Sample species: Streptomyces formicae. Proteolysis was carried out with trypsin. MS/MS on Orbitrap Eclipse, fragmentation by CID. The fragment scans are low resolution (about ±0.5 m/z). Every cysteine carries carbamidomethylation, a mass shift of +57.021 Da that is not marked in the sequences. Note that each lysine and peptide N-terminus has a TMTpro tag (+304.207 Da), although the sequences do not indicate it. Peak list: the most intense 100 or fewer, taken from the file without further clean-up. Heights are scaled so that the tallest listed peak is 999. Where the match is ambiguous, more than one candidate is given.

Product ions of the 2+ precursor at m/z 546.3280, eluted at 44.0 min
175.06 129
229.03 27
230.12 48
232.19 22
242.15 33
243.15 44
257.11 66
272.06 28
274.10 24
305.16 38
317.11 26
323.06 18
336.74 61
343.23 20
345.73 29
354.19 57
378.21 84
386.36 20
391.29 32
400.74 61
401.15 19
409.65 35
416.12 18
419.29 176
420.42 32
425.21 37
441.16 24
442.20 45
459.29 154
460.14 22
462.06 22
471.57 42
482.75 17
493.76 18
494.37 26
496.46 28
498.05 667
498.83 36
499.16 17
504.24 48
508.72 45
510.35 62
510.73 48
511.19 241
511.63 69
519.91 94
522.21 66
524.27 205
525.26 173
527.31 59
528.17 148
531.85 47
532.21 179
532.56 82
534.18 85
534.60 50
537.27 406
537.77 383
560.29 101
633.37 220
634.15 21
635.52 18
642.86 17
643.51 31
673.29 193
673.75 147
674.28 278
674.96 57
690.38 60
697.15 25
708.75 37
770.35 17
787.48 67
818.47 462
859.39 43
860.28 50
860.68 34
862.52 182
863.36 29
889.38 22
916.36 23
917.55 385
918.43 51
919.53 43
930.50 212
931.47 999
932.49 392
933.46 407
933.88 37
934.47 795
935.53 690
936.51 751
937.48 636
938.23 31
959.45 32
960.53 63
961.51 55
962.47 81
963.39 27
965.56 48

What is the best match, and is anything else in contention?
NLTGQVR 0.99

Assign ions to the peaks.
y1 at 175.06, y2 at 274.10, y4 at 459.29, y5 at 560.29, b1 at 419.29, b2 at 532.21, b3 at 633.37, b4 at 690.38, b5 at 818.47, b6 at 917.55, y4-17 at 442.20, a1 at 391.29, p-18^2 at 537.27, b1 M+1 at 420.42, y4 M+1 at 460.14, b6 M+1 at 918.43

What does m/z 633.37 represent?
The annotation at m/z 633.37 is b3, which stands for the first 3 residues (NLT), charge 1+.